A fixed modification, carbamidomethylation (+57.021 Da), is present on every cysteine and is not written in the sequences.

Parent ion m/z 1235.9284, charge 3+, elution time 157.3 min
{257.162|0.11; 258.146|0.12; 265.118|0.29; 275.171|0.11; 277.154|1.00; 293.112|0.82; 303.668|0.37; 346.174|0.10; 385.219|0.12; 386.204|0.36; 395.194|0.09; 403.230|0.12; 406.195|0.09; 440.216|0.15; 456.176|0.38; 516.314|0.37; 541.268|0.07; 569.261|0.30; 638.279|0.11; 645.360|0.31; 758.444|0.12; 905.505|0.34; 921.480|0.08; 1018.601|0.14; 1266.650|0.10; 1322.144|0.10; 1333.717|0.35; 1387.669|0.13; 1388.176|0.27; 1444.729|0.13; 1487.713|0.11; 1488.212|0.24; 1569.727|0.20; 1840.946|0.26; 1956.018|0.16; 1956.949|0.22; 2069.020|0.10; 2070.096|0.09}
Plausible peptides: {"YIYEYSLDQEADFLDSYEKVSELFLELQQK": 0.99}
Formula: C171H249N35O57 | Monoisotopic mass: 3704.7662 Da | Mass error: -0.8 ppm | Explained intensity: 80% | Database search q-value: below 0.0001 | Protein match: Aldehyde-alcohol dehydrogenase (adhE, A0AAX1K2M4) | Taxon: Streptococcus mutans | Order not shown by the fragments: Y1-I2, S6-L7, D8-L14, S16-K19, V20-E22, Q29-K30
Assigned peaks: 257.162 -> y2-H2O, 258.146 -> y2-NH3, 265.118 -> int YE-CO, 275.171 -> y2, 277.154 -> b2, 293.112 -> int YE, 385.219 -> y3-H2O, 386.204 -> y3-NH3, 403.230 -> y3, 406.195 -> int IYE, 440.216 -> b3, 456.176 -> int YEY, 516.314 -> y4, 541.268 -> a4, 569.261 -> b4, 645.360 -> y5, 758.444 -> y6, 905.505 -> y7, 1018.601 -> y8, 1333.717 -> y11, 1387.669 -> y23++, 1388.176 -> y23++ isotope, 1487.713 -> y25++, 1488.212 -> y25++ isotope, 1840.946 -> y15, 1956.018 -> y16

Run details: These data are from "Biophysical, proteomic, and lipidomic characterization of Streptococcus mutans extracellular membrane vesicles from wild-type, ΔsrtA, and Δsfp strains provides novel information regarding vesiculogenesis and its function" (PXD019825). Sample from Streptococcus mutans serotype C. For digestion, trypsin was used. Instrument for these spectra: Q Exactive HF.